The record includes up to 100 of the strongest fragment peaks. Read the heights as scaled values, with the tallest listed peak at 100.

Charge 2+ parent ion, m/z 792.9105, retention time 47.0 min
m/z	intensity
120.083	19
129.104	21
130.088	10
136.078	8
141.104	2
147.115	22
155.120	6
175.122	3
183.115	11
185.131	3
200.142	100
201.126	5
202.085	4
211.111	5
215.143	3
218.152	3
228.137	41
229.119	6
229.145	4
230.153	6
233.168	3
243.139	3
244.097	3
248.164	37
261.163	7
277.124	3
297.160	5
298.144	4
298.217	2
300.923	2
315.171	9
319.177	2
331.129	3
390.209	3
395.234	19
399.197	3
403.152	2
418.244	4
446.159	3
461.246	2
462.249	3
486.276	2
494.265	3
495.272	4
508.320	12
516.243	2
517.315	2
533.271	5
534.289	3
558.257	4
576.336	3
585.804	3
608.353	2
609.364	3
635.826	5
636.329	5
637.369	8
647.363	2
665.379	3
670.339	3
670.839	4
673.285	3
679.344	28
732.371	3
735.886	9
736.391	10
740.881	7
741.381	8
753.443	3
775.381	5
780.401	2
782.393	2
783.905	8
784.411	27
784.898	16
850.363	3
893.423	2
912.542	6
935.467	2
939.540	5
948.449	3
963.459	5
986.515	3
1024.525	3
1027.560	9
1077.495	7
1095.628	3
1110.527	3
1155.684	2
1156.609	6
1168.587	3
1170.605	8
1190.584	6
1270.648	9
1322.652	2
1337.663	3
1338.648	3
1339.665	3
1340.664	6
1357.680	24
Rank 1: NLSNEDKFELFTK
Certainty: very strong, 99%
Modifications: none
Molecular formula: C71H109N17O24
Monoisotopic mass: 1583.7831 Da
Error: +14.7 ppm
Backbone bonds with an ion: 11 of 12
Source protein: TetR/AcrR family transcriptional regulator (CKN69_01895, A0A2R7ZYW9)
Protein positions: 132-144
Fragment assignments: 147.115 is y1, 248.164 is y2, 395.234 is y3, 508.320 is y4, 637.369 is y5, 1027.560 is y8, 1156.609 is y9, 1270.648 is y10, 635.826 is y10(2+), 1357.680 is y11, 679.344 is y11(2+), 735.886 is y12(2+), 228.137 is b2, 315.171 is b3, 558.257 is b5, 673.285 is b6, 948.449 is b8, 1077.495 is b9, 1190.584 is b10, 1337.663 is b11, 129.104 is y1-18, 130.088 is y1-17, 230.153 is y2-18, 1339.665 is y11-18, 1340.664 is y11-17, 670.339 is y11-18(2+), 211.111 is b2-17, 297.160 is b3-18, 298.144 is b3-17, 200.142 is a2, 783.905 is prec-18(2+), 183.115 is LS-18 internal, 201.126 is LS internal, 202.085 is SN internal, 215.143 is EL-28 internal, 233.168 is LF-28 internal, 243.139 is EL internal, 244.097 is NE internal, 261.163 is LF internal, 277.124 is FE internal, 331.129 is SNE internal, 390.209 is FEL internal, 446.159 is SNED internal, 120.083 is immonium F, 636.329 is y10(2+) isotope, 670.839 is y11-18(2+) isotope, 736.391 is y12(2+) isotope

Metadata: The enzyme used for digestion was trypsin. Tandem mass spectra were obtained on Q Exactive HF-X by means of HCD fragmentation.